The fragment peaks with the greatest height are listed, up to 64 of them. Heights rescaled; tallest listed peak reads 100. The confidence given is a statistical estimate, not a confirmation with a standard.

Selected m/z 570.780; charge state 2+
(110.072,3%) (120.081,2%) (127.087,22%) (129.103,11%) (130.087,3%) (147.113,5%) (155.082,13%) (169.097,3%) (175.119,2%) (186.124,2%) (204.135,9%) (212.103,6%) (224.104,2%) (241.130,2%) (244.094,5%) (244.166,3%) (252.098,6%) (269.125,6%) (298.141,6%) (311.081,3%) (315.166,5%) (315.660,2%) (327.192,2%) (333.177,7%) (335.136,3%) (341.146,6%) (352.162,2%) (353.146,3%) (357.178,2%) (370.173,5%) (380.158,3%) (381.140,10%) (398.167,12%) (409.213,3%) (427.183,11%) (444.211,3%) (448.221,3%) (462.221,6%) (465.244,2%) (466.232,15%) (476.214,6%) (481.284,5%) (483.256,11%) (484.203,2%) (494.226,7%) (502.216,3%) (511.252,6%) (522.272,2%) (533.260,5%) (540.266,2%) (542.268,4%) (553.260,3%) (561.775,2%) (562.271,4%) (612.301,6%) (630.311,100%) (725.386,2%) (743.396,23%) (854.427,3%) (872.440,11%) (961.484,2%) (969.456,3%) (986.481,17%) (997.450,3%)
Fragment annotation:
ion	m/z
y1 +K	147.11
y2 +G	204.14
y3 +E	333.18
y4 +E	462.22
y5 +A	533.26
y6 +P	630.31
y6(2+)	315.66
y7 +L	743.40
y8 +E	872.44
y9 +N	986.48
y10(2+) +P	542.27
b2 +GP	155.08
b3 +N	269.13
b4 +E	398.17
b5 +L	511.25
y1-H2O	129.10
y1-NH3	130.09
y2-H2O	186.12
y3-H2O	315.17
y4-H2O	444.21
y6-H2O	612.30
y7-H2O	725.39
y8-H2O	854.43
y9-NH3	969.46
b3-NH3	252.10
b4-H2O	380.16
b4-NH3	381.14
b5-NH3	494.23
a2	127.09
a3	241.13
a4	370.17
a5	483.26
precursor-H2O(2+)	561.78
precursor-NH3(2+)	562.27
PA internal	169.10
PN internal	212.10
NE internal	244.09
PAE internal	298.14
PNE internal	341.15
NEL internal	357.18
PAEE internal	427.18
PAEEG internal	484.20
Proposed peptides:
  GPNELPAEEGK | near certain, 99%
Theoretical neutral mass: 1139.5459 Da; Explained intensity: 83%; Bonds covered: 10 of 10; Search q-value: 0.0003

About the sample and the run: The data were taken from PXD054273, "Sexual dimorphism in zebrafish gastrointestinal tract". The sample was prepared from Danio rerio. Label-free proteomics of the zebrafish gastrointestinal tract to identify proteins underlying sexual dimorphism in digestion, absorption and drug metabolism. Recorded for this sample: material: gastrointestinal tract. Cleaved with trypsin. The measurements used Q Exactive HF as the mass spectrometer and HCD for fragmentation.